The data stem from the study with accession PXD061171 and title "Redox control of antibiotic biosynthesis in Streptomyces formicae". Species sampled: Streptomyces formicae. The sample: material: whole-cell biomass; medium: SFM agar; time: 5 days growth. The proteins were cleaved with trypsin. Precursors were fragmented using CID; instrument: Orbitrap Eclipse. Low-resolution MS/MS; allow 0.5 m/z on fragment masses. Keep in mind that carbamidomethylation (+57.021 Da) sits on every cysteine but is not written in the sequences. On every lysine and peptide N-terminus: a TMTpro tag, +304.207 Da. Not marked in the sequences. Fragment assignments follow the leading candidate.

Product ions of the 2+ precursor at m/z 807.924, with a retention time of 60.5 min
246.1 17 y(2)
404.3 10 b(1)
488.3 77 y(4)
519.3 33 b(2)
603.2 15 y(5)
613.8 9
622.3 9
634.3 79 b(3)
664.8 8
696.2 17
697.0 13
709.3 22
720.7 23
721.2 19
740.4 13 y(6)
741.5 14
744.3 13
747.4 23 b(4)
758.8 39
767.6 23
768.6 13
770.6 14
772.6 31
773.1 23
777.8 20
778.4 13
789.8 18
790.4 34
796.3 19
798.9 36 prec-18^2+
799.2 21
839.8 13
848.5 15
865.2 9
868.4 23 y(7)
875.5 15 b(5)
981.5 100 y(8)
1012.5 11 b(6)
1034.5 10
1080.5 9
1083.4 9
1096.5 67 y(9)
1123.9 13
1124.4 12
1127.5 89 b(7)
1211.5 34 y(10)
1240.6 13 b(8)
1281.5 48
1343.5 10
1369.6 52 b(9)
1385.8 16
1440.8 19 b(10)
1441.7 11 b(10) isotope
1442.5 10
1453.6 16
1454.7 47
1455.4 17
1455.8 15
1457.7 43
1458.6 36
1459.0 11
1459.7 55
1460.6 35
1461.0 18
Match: VDDLQHDLEAR
Reliability: 0.99
Formula: C62[13C]7H112N18[15N]2O24
Calculated mass: 1613.8334 Da
Explained intensity: 46%
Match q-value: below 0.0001
Source protein: Phosphate-specific transport system accessory protein PhoU (KY5_3738, A0A291QB74)
Position in protein: 52-62
Protein's organism: Streptomyces formicae
Neutral mass: 1613.833 Da
Order not shown by the fragments: none